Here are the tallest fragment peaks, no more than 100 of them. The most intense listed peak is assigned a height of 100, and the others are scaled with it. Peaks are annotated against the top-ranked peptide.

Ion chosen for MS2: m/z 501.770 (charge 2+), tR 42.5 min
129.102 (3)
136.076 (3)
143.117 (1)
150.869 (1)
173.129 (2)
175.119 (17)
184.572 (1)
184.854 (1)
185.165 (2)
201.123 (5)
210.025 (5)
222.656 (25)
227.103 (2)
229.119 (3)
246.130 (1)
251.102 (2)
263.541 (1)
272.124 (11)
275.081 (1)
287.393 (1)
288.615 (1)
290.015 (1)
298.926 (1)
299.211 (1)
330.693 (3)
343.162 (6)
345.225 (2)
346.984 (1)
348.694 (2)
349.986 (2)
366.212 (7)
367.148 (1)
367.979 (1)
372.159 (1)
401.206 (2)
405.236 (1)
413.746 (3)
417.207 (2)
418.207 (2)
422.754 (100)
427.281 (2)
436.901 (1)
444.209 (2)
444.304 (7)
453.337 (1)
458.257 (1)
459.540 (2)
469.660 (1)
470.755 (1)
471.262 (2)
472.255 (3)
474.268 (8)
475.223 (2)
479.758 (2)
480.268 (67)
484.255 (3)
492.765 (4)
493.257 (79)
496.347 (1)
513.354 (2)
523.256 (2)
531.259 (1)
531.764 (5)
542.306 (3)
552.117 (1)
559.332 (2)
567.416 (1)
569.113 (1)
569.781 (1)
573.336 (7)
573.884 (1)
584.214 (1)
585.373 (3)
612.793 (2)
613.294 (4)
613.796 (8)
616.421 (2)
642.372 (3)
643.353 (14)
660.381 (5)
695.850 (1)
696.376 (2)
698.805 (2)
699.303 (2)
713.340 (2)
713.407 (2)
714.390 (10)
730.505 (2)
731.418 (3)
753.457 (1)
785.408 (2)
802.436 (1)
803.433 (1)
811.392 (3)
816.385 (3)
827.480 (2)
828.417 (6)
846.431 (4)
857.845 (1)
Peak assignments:
y1 175.119
y3 444.304
y4 559.332
y5 660.381
y5^2 330.693
y6 731.418
y6^2 366.212
y7^2 422.754
b2 272.124
b3 343.162
b4 444.209
b7 828.417
y3-NH3 427.281
y4-NH3 542.306
y5-H2O 642.372
y5-NH3 643.353
y6-H2O 713.407
y6-NH3 714.390
y7-NH3 827.480
y7-H2O^2 413.746
b7-NH3 811.392
prec-H2O^2 492.765
prec-NH3^2 493.257
internal DL-CO 201.123
internal DL 229.119
internal LATD 401.206
Leading candidate: [Carbamyl]-DLATDLRR
Probability: 0.85
PTMs: carbamylation on the N-terminus | Elemental formula: C40H71N15O15 | Share of listed intensity explained: 56% | Cleavages seen: 6 of 7 | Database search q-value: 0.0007

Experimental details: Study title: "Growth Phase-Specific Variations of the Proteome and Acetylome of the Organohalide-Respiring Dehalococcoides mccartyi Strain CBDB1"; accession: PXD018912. In terms of species, the sample is from Dehalococcoides mccartyi CBDB1. Recorded for this sample: strain: CBDB1; material: cells; medium: carbonate-buffered synthetic medium with acetate, hydrogen and 1,2,3-trichlorobenzene. Enzyme: trypsin.